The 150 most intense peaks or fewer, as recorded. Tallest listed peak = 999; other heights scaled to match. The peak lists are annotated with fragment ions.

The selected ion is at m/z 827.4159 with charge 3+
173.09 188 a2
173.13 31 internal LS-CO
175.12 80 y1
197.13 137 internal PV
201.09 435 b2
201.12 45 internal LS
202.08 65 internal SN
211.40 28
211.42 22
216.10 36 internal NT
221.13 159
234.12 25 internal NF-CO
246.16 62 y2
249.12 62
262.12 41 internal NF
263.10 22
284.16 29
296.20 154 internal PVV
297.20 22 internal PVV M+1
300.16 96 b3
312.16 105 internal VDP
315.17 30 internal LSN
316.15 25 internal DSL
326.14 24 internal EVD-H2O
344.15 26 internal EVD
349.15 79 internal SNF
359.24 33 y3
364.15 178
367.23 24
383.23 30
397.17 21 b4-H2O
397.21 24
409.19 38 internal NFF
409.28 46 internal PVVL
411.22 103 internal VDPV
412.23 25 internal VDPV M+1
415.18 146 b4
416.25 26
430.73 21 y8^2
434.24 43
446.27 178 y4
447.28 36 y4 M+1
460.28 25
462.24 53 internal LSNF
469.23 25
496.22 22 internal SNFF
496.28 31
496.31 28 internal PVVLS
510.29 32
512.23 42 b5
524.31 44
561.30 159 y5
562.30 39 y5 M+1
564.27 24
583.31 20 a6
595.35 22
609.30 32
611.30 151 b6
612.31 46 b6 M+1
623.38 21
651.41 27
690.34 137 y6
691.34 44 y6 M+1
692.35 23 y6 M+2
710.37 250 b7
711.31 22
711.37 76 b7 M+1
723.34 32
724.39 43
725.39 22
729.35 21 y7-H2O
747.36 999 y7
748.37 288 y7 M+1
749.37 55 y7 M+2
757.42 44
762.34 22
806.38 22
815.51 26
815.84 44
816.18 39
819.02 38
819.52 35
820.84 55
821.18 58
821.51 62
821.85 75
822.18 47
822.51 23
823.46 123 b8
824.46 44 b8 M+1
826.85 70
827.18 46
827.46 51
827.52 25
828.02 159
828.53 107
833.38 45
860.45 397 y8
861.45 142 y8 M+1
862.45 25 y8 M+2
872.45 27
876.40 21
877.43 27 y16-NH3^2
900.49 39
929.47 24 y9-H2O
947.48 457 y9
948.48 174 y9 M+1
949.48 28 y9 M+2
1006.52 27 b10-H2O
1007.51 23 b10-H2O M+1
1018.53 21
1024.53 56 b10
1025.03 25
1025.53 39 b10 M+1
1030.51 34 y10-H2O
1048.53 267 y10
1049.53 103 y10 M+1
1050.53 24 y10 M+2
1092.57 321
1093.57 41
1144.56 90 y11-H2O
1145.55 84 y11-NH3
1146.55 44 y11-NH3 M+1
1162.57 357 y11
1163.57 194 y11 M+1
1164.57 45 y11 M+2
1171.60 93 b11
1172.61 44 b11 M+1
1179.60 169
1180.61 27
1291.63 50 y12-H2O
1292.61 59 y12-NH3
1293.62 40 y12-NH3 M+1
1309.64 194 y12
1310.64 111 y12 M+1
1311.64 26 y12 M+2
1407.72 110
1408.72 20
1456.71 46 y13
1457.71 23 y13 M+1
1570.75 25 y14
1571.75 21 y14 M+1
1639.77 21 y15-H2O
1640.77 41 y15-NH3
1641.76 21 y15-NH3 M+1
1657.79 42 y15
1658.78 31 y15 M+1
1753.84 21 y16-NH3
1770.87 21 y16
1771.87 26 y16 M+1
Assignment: AEVDPVVLSNFFNTSLGEDSLAR
Confidence: very high
Modifications: none | Molecular formula: C109H170N28O38 | Calculated mass: 2479.2231 Da | Error: +1.1 ppm | Intensity explained: 74% | Bonds covered: 21 of 22 | Source protein: Slr1506 protein (slr1506, P73946) | Organism: Synechocystis sp. | Measured neutral mass: 2479.226 Da

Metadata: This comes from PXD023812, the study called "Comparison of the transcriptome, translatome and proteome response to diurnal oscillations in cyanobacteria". Taxon: Synechocystis sp. PCC 6803 substr. GT-I. The sample: strain: PCC 6803 substrain GT-I; material: cells; medium: BG-11; setting: turbidostat photobioreactor, artificial day-night light regime, 7% CO2. The digestion used trypsin. Acquisition: HCD on Q Exactive HF.